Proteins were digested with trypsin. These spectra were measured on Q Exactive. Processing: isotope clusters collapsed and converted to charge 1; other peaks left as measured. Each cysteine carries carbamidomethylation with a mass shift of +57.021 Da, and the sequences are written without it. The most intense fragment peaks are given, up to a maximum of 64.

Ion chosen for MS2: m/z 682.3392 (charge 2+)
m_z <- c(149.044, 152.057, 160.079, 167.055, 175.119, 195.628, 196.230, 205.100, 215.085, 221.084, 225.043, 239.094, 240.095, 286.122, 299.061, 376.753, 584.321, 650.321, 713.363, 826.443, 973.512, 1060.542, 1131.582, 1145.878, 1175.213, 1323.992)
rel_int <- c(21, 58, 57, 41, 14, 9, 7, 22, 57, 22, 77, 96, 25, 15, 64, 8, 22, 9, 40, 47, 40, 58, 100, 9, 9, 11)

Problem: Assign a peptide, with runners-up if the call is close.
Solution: MTASFLEYVFR
Certainty: 99%
Other possibilities: none close

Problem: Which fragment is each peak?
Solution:
mz,ion
175.119,y1
205.100,a2
215.085,b2-H2O
286.122,b3-H2O
584.321,y4
713.363,y5
826.443,y6
973.512,y7
1060.542,y8
1131.582,y9

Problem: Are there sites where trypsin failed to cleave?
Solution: Missed sites: 0.

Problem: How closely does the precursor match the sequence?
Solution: Theory gives m/z 682.3394; the error is then -0.3 ppm.